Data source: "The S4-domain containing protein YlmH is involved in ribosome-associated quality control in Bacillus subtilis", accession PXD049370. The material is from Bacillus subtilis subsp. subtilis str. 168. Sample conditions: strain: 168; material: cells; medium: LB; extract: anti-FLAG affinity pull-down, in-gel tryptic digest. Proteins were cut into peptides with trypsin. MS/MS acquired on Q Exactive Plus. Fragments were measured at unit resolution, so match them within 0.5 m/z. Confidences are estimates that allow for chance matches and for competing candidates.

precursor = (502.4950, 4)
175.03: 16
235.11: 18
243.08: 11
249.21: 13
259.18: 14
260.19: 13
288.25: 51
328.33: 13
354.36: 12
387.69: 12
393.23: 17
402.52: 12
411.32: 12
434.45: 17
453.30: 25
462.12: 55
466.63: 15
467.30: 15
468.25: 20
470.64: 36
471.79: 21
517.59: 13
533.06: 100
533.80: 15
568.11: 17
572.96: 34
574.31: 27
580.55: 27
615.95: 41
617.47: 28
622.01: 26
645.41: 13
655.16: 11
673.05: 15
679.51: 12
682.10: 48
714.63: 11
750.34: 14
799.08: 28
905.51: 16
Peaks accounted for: 175.03 y1+ +R, 288.25 y2+ +L, 580.55 y4+ +YE, 679.51 y5+ +V, 905.51 y7+ +PE, 453.30 y7++, 517.59 y8++ +K, 617.47 y10++ +AQ[Deamidated], 682.10 y11++ +E, 750.34 y12++ +H, 799.08 y13++ +P, 533.06 y13+++, 622.01 y15+++ +EH, 411.32 b4+, 645.41 b6+ +PH, 387.69 b7++ +E, 714.63 b13++, 673.05 y11-H2O++, 393.23 b4-H2O+, 572.96 y9-H2O++ or y14-H2O+++
Best match: GSEHPHEAQ[Deamidated]KPEVYELR - 95%
Mods: deamidation on Q9
Molecular formula: C87H131N25O30
Theoretical neutral mass: 2005.9494 Da
Precursor error: +0.8 ppm
Intensity explained: 57%
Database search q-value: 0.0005
From protein: Large ribosomal subunit protein uL13 (rplM, P70974)
Protein positions: 128-144
Precursor neutral mass: 2005.951 Da
Order not shown by the fragments: G1-S2, E3-H4, A8-Q9, P11-E12, Y14-E15